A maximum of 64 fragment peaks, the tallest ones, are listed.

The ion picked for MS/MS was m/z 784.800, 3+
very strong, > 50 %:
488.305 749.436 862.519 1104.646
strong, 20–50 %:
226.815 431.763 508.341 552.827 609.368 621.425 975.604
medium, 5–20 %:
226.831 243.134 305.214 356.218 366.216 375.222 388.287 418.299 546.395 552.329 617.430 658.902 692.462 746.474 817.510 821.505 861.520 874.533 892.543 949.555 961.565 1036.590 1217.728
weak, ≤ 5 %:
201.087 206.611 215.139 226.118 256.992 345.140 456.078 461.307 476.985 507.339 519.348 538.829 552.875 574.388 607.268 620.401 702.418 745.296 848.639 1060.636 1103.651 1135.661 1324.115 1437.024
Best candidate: (+304.21)-ITTELIEIVSGAEALK(+304.21)G
Match confidence: 99%
PTMs: a TMTpro tag on the N-terminus and a TMTpro tag on K16 | Explained intensity: 56% | Cleavages seen: 14 of 16 | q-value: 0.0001 | Protein's organism: Bdellovibrio bacteriovorus | Measured neutral mass: 2351.378 Da
Matched peaks: internal AE (201.087); internal EL-CO (215.139); internal EL (243.134); tag ion (305.214); internal SGAE (345.140); internal ELI (356.218); b1 (418.299); y2 (508.341); b2 (519.348); internal LK(+304.21) (546.395); internal ALK(+304.21) (617.430); y3 (621.425); y4 (692.462); internal EALK(+304.21) (746.474); b4 (749.436); y5 (821.505); b5 (862.519); y6-H2O (874.533); y6 (892.543); y7 (949.555); b6 (975.604); y8 (1036.590); b7 (1104.646); y9 (1135.661); b8 (1217.728)

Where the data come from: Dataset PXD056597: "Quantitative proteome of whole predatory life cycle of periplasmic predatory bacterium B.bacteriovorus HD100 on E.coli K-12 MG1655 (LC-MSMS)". Organism: Bdellovibrio bacteriovorus HD100. The study measures the proteome of the predatory bacterium Bdellovibrio bacteriovorus HD100 across its whole predatory life cycle on Escherichia coli K-12 MG1655 prey, sampling from 15 min to 7 h after mixing, plus attack-phase predator and prey-only controls. Each biological replicate (five in total) was TMTpro 18-plex labelled with a pooled reference, then fractionated at high pH before LC-MS/MS. Conditions of this sample: strain: HD100 and K-12 MG1655; material: cell pellet; genotype: wild type; medium: Ca/HEPES buffer. The proteins underwent trypsin digestion. Instrument for these spectra: Orbitrap Fusion Lumos.